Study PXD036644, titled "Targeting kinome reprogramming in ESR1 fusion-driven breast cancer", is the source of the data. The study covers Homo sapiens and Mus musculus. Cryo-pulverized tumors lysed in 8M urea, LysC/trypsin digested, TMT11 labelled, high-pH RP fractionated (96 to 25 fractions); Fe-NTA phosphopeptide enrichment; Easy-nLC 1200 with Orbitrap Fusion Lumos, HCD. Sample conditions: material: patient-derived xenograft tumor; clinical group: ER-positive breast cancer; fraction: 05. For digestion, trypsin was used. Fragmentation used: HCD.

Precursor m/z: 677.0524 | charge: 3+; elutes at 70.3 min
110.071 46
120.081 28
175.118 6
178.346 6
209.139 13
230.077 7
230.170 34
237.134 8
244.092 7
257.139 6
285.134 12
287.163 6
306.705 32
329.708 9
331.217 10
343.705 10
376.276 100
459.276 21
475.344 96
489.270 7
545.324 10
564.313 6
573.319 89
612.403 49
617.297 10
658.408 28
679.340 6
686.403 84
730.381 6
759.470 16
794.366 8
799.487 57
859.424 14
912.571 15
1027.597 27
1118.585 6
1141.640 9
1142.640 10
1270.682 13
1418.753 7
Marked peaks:
y1 376.276
y2 475.344
y3 612.403
y3(2+) 306.705
y4 759.470
b1 331.217
b2 459.276
b3 573.319
b4 686.403
b5 799.487
b6 912.571
b7 1027.597
b8 1141.640
b9 1270.682
a3 545.324
a4 658.408
int(HV-CO) 209.139
int(DN) 230.077
int(HV) 237.134
int(NE) 244.092
int(FH-CO) 257.139
int(FH) 285.134
imm H 110.071
imm F 120.081
tag ion 230.170
b8 isotope 1142.640
Proposed sequence: (+229.16)-TQNILLDNEFHVK(+229.16), 99%
PTMs: a TMT 6/10/11-plex tag on the N-terminus and a TMT 6/10/11-plex tag on K13 | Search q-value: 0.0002 | Measured neutral mass: 2028.135 Da | Order taken from the database: none